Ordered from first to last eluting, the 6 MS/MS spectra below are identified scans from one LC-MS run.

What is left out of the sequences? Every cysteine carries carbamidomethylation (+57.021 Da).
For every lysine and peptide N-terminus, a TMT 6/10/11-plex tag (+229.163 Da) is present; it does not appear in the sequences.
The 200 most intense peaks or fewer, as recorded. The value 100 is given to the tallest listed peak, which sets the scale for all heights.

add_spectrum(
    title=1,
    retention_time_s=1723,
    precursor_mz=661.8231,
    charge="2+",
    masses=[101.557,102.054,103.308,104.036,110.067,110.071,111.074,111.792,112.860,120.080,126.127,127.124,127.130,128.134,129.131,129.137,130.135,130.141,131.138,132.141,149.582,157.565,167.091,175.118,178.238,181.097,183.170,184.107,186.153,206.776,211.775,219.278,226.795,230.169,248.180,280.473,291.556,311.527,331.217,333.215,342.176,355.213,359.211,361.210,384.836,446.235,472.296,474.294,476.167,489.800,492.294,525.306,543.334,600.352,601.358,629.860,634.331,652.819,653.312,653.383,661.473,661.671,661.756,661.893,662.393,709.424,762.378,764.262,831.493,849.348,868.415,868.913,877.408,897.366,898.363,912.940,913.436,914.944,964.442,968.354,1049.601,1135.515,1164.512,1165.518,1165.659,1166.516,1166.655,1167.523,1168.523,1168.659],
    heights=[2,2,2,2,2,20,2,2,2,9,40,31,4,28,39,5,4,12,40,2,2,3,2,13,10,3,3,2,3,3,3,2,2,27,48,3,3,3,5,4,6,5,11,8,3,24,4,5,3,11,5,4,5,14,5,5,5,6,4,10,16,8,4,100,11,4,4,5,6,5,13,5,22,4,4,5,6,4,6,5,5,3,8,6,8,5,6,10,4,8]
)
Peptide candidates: {"MLCQDSPSR": "99%"}
Precursor error: -0.4 ppm | Bonds covered: 7 of 8
Ion assignments: 126.127 -> reporter ion, 127.124 -> reporter ion, 127.130 -> reporter ion, 128.134 -> reporter ion, 129.131 -> reporter ion, 129.137 -> reporter ion, 130.135 -> reporter ion, 130.141 -> reporter ion, 131.138 -> reporter ion, 132.141 -> reporter ion+i, 175.118 -> y1, 230.169 -> whole tag, 333.215 -> a1, 342.176 -> y3-17, 361.210 -> b1, 446.235 -> y4, 474.294 -> b2, 634.331 -> b3, 652.819 -> p-18(2+), 653.312 -> p-17(2+), 762.378 -> b4, 849.348 -> y7, 877.408 -> b5, 964.442 -> b6

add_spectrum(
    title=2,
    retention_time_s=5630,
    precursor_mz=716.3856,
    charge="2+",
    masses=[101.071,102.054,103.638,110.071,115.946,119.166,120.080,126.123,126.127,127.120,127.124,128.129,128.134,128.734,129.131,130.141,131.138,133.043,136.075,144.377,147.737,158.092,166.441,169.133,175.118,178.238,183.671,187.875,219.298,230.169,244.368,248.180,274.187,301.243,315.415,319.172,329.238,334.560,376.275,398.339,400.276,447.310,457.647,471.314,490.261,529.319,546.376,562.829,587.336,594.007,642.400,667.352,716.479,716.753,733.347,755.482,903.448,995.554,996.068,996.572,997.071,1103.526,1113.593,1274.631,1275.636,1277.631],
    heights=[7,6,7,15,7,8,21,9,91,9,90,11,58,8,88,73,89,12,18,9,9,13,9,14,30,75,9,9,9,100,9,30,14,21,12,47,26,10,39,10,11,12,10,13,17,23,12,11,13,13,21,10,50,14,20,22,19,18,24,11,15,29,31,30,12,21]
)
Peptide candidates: {"VAELLGEGDSGR": "99%"}
Precursor error: -0.1 ppm | Bonds covered: 7 of 11
Ion assignments: 102.054 -> imm E, 126.123 -> reporter ion, 126.127 -> reporter ion, 127.120 -> reporter ion, 127.124 -> reporter ion, 128.129 -> reporter ion, 128.134 -> reporter ion, 129.131 -> reporter ion, 130.141 -> reporter ion, 131.138 -> reporter ion, 158.092 -> y1-17, 175.118 -> y1, 230.169 -> whole tag, 301.243 -> a1, 319.172 -> y3, 329.238 -> b1, 400.276 -> b2, 529.319 -> b3, 642.400 -> b4, 755.482 -> b5, 903.448 -> y9, 1103.526 -> y11, 1113.593 -> b9

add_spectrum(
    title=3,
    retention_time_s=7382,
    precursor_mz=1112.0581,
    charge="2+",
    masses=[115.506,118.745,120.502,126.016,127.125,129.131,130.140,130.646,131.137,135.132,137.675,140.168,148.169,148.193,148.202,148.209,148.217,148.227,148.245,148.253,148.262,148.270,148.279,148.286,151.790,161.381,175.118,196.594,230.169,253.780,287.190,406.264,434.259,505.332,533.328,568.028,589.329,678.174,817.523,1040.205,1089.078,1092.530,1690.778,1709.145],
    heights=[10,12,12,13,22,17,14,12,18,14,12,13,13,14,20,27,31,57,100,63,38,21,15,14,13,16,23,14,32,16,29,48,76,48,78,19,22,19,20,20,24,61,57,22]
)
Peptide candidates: {"GFVPSPTSEPGGYESLVDR": "90%"}
Precursor error: -1.9 ppm | Bonds covered: 6 of 18
Ion assignments: 127.125 -> reporter ion, 129.131 -> reporter ion, 130.140 -> reporter ion, 131.137 -> reporter ion, 175.118 -> y1, 230.169 -> whole tag, 287.190 -> b1, 406.264 -> a2, 434.259 -> b2, 505.332 -> a3, 533.328 -> b3, 589.329 -> y5, 1092.530 -> y10, 1690.778 -> y16

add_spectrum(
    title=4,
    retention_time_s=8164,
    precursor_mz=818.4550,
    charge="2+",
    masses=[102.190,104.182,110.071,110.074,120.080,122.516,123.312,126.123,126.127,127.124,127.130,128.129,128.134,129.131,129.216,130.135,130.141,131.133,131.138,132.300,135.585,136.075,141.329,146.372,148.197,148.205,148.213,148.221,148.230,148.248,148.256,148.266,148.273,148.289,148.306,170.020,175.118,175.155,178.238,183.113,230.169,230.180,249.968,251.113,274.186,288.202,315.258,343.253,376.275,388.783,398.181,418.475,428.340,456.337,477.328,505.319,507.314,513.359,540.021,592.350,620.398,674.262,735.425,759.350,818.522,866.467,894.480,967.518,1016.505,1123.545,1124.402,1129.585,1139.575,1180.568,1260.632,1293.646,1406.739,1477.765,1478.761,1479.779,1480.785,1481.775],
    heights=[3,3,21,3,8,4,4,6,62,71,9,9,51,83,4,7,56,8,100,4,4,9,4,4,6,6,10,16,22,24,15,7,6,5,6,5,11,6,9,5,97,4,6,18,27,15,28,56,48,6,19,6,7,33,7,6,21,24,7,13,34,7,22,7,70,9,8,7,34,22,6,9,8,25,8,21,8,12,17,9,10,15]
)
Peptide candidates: {"LLGPCMDIMK": "99%"}
Precursor error: -0.6 ppm | Bonds covered: 8 of 9
Ion assignments: 126.123 -> reporter ion, 126.127 -> reporter ion, 127.124 -> reporter ion, 127.130 -> reporter ion, 128.129 -> reporter ion, 128.134 -> reporter ion, 129.131 -> reporter ion, 130.135 -> reporter ion, 130.141 -> reporter ion, 131.133 -> reporter ion, 131.138 -> reporter ion, 230.169 -> whole tag, 315.258 -> a1, 343.253 -> b1, 376.275 -> y1, 428.340 -> a2, 456.337 -> b2, 507.314 -> y2, 513.359 -> b3, 620.398 -> y3, 735.425 -> y4, 866.467 -> y5, 1016.505 -> b7, 1123.545 -> y7, 1129.585 -> b8, 1180.568 -> y8, 1260.632 -> b9, 1293.646 -> y9

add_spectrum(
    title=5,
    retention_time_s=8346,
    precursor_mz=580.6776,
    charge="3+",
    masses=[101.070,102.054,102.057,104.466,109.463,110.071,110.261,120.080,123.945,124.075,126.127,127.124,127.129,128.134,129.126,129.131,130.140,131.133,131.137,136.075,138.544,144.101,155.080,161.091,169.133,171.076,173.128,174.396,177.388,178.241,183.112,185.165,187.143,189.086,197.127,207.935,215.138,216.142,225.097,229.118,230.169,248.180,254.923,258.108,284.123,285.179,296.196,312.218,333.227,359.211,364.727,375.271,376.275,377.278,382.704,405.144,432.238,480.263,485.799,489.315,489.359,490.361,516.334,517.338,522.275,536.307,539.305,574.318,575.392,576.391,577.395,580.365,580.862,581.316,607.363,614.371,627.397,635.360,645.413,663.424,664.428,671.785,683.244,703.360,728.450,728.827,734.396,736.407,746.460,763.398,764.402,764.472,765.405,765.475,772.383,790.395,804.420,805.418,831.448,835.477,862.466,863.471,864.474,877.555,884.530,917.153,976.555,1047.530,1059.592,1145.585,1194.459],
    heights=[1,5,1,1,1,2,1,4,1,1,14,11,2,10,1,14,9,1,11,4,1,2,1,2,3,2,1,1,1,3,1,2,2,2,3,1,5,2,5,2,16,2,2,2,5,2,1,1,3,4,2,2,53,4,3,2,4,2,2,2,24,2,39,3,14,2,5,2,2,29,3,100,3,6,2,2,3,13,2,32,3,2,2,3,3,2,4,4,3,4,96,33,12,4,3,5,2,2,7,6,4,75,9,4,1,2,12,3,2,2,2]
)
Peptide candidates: {"EYIEVITSSIK": "99%"}
Precursor error: -0.7 ppm | Bonds covered: 10 of 10
Ion assignments: 102.054 -> imm E, 126.127 -> reporter ion, 127.124 -> reporter ion, 127.129 -> reporter ion, 128.134 -> reporter ion, 129.126 -> reporter ion, 129.131 -> reporter ion, 130.140 -> reporter ion, 131.133 -> reporter ion, 131.137 -> reporter ion, 136.075 -> imm Y, 161.091 -> int(TS-28), 171.076 -> int(TS-18), 187.143 -> int(IT-28), 189.086 -> int(TS), 197.127 -> int(IT-18), 215.138 -> int(IT), 216.142 -> int(IT)+i, 229.118 -> int(EV), 230.169 -> whole tag, 359.211 -> b1, 376.275 -> y1, 377.278 -> y1+i, 489.359 -> y2, 490.361 -> y2+i, 522.275 -> b2, 576.391 -> y3, 577.395 -> y3+i, 607.363 -> a3, 635.360 -> b3, 645.413 -> y4-18, 663.424 -> y4, 664.428 -> y4+i, 736.407 -> a4, 746.460 -> y5-18, 764.402 -> b4, 764.472 -> y5, 765.405 -> b4+i, 765.475 -> y5+i, 835.477 -> a5, 863.471 -> b5, 864.474 -> b5+i, 877.555 -> y6, 976.555 -> b6, 1059.592 -> b7-18

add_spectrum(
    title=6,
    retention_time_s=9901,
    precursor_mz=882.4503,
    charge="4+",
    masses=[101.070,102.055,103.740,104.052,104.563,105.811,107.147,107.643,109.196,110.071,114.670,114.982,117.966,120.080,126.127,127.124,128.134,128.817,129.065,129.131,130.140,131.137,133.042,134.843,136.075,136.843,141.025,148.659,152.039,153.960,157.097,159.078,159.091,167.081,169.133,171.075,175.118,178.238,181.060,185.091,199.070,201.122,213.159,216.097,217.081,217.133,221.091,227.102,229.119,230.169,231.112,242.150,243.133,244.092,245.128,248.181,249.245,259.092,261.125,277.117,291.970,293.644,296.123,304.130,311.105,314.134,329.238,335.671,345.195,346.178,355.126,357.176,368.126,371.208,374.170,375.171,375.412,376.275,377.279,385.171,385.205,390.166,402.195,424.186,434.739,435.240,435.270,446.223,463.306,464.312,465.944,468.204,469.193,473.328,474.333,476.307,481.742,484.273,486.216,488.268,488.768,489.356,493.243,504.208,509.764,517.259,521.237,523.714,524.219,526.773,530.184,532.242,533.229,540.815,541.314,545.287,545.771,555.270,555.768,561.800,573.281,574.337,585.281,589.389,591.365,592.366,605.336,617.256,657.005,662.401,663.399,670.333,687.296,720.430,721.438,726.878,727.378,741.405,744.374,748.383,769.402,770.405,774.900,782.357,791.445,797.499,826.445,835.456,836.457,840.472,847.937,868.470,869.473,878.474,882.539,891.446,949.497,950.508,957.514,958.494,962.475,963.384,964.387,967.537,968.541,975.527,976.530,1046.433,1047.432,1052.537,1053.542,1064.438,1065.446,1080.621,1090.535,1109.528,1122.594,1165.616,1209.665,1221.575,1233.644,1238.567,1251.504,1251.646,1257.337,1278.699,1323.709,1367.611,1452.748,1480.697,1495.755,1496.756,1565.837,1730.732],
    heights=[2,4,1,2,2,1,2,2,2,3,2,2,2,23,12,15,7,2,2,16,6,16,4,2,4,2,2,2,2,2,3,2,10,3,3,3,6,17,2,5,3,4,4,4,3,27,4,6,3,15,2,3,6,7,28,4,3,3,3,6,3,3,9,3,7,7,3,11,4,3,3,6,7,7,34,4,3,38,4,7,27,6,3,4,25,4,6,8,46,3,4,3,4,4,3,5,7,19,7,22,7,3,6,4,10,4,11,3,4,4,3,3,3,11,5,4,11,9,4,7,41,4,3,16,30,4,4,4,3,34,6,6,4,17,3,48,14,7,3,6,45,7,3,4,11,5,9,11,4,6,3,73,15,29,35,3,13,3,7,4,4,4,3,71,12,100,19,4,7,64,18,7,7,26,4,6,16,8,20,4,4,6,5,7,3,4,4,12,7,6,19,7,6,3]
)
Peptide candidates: {"DNNPVVVLENELM(ox)YGVPFEFPSEAQSK": "99%"}
Precursor error: -0.6 ppm | Bonds covered: 21 of 26
Ion assignments: 101.070 -> imm Q, 102.055 -> imm E, 104.052 -> imm M, 120.080 -> imm F, 126.127 -> reporter ion, 127.124 -> reporter ion, 128.134 -> reporter ion, 129.131 -> reporter ion, 130.140 -> reporter ion, 131.137 -> reporter ion, 136.075 -> imm Y, 157.097 -> int(GV), 167.081 -> int(PS-18), 185.091 -> int(PS), 199.070 -> int(SE-18), 213.159 -> int(VL), 216.097 -> int(QS), 217.081 -> int(SE), 217.133 -> int(PF-28), 221.091 -> int(YG), 230.169 -> whole tag, 243.133 -> int(LE), 244.092 -> int(EN), 245.128 -> int(PF), 261.125 -> int(LM(ox)), 277.117 -> int(FE), 296.123 -> int(PSE-18), 311.105 -> int(M(ox)Y), 314.134 -> int(PSE), 345.195 -> b1, 357.176 -> int(LEN), 368.126 -> int(M(ox)YG), 374.170 -> int(PFE), 375.171 -> int(PFE)+i, 376.275 -> y1, 377.279 -> y1+i, 385.171 -> int(PSEA), 390.166 -> int(ELM(ox)), 424.186 -> int(LM(ox)Y), 463.306 -> y2, 464.312 -> y2+i, 486.216 -> int(LENE), 488.268 -> y7(2+), 488.768 -> y7(2+)+i, 504.208 -> int(NELM(ox)), 521.237 -> int(PFEF), 545.287 -> a3, 555.270 -> b3-18, 561.800 -> y8(2+), 573.281 -> b3, 574.337 -> y3-17, 591.365 -> y3, 592.366 -> y3+i, 662.401 -> y4, 663.399 -> y4+i, 670.333 -> b4, 741.405 -> a5, 748.383 -> y11(2+), 769.402 -> b5, 770.405 -> b5+i, 791.445 -> y5, 840.472 -> a6, 868.470 -> b6, 869.473 -> b6+i, 878.474 -> y6, 957.514 -> y7-18, 958.494 -> y7-17, 967.537 -> b7, 968.541 -> b7+i, 975.527 -> y7, 976.530 -> y7+i, 1080.621 -> b8, 1122.594 -> y8, 1209.665 -> b9, 1251.646 -> y9, 1323.709 -> b10, 1452.748 -> b11, 1495.755 -> y11, 1496.756 -> y11+i, 1565.837 -> b12

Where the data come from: The sample under study is from Felis catus. Sample conditions: material: kidney cortex. Digestion of the proteins employed trypsin. Data were collected on Orbitrap Fusion Lumos.